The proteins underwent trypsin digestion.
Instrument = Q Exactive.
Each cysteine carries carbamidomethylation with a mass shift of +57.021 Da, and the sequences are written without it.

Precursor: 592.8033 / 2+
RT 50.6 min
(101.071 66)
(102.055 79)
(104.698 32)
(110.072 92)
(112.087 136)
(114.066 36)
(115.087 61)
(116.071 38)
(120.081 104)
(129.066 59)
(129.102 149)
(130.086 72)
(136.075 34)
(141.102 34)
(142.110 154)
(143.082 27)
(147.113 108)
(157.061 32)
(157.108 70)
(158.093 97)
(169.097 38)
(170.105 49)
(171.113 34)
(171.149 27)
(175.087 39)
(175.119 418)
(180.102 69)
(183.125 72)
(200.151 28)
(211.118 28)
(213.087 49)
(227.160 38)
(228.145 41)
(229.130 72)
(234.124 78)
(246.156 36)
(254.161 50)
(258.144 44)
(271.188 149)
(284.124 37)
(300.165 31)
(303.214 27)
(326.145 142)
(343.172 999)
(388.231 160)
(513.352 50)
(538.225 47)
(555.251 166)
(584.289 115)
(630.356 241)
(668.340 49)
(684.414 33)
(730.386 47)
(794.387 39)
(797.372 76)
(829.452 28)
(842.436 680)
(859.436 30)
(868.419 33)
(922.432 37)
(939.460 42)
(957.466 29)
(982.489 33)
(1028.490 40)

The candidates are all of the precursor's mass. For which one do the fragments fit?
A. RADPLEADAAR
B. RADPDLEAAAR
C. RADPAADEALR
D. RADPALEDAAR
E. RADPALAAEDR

B fits best.

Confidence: very strong
Fragment assignments: 102.06 -> imm. E, 112.09 -> imm. R-NH3, 115.09 -> int AA-CO, 143.08 -> int AA, 157.11 -> y1-H2O+, 158.09 -> y1-NH3+, 175.12 -> y1+, 200.15 -> a2+, 211.12 -> b2-NH3+, 213.09 -> int DP, 228.15 -> b2+, 229.13 -> y2-NH3+, 246.16 -> y2+, 284.12 -> int ADP, 300.17 -> y3-NH3+, 326.15 -> b3-NH3+, 343.17 -> b3+, 388.23 -> y4+, 538.23 -> b5-NH3+, 555.25 -> b5+, 584.29 -> parent-NH3++, 630.36 -> y6+, 668.34 -> b6+, 797.37 -> b7+, 842.44 -> y8+, 868.42 -> b8+, 922.43 -> b9-NH3+, 939.46 -> b9+, 957.47 -> y9+